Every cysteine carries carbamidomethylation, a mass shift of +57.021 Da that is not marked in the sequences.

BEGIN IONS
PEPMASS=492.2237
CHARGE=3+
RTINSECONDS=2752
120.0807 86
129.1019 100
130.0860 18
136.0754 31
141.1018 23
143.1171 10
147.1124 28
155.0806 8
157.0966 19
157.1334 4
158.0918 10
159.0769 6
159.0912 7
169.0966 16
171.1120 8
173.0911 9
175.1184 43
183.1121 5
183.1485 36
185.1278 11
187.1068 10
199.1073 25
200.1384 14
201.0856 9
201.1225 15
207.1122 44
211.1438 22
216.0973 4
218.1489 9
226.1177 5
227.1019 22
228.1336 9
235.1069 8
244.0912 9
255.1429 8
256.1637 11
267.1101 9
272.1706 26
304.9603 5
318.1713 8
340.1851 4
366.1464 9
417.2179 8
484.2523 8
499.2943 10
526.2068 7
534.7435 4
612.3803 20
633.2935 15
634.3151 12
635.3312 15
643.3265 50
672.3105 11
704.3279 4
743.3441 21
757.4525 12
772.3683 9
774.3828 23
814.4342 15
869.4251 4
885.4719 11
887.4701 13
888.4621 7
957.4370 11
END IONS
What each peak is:
| m/z | ion |
|---|---|
| 175.1184 | y1 +R |
| 417.2179 | y3 +NQ |
| 633.2935 | y5 +SE |
| 704.3279 | y6 +A |
| 366.1464 | b3 +M[Oxidation]FA |
| 158.0918 | y1-NH3 |
| 120.0807 | imm(F) |
| 136.0754 | imm(Y) |
Proposed peptide: M[Oxidation]FAEYLASENQR [probable]
Modified residues: oxidation on M1 | Monoisotopic mass: 1473.6558 Da | Precursor mass error: -4.4 ppm | Intensity explained: 20% | Backbone bonds with an ion: 5 of 11 | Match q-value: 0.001 | Protein: Coatomer subunit epsilon (Cope, O89079) | Position in protein: 86-97 | Species: Mus musculus | Order not fixed by the main ion series: M1-A3, E4-L6, S8-E9, N10-Q11
Probable second peptide in the scan: GVSFQDVAGMHEAK/3 at m/z 492.57, with y1 147.1124, b2 157.0966, y2 218.1489, y4 484.2523, y6 672.3105, y7 743.3441, y9 957.4370

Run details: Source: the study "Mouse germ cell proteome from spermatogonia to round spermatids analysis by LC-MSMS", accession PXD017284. Derived from Mus musculus. Sample conditions: material: male germ cells; fraction: fraction 2. Proteins were proteolysed with trypsin. Mass spectrometer: Q Exactive HF. Fragmentation method: HCD.